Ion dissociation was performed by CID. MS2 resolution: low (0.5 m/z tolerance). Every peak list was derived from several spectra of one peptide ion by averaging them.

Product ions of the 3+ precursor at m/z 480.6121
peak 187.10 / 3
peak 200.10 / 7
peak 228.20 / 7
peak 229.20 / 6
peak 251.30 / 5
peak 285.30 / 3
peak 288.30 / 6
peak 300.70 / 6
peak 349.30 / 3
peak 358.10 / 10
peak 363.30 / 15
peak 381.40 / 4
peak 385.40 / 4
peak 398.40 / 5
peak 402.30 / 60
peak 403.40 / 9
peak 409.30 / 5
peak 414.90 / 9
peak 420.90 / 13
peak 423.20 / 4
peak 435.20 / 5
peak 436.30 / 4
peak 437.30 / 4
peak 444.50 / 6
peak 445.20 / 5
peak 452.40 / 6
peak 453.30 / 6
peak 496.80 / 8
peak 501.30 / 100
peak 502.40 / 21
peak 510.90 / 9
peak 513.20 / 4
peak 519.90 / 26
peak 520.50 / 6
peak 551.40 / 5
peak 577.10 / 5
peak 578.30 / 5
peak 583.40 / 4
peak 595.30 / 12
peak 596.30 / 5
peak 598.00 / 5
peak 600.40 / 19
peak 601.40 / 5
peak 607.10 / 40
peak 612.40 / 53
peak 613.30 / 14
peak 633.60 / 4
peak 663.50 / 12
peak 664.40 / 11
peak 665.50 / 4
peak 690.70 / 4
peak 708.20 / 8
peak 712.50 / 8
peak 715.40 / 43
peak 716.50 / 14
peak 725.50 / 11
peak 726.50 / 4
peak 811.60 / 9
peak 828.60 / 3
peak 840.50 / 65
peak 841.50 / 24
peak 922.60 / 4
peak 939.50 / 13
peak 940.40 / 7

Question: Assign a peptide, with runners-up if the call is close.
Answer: NLGLDVLDVVNLR (confident)

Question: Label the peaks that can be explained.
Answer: 501.30 (y4); 840.50 (b8); 402.30 (y3); 612.40 (b6); 715.40 (y6); 607.10 (y11(2+)); 519.90 (b10(2+)); 841.50 (b8+i); 502.40 (y4+i); 600.40 (y5); 363.30 (b7(2+)); 716.50 (y6+i); 613.30 (b6+i); 939.50 (b9); 420.90 (b8(2+)); 663.50 (y12(2+)); 595.30 (b6-17); 725.50 (b7); 358.10 (y6(2+)); 403.40 (y3+i); 414.90 (y7(2+)); 510.90 (b10-18(2+)); 228.20 (b2); 940.40 (b9+i); 300.70 (y5(2+)); 288.30 (y2); 596.30 (b6-17+i); 578.30 (y10(2+)); 601.40 (y5+i); 398.40 (b4); 726.50 (b7+i); 513.20 (b5); 583.40 (y5-17); 285.30 (b3); 828.60 (y7)

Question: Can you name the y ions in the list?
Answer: y2, y3, y4, y5, y6, y7, y10, y11 and y12.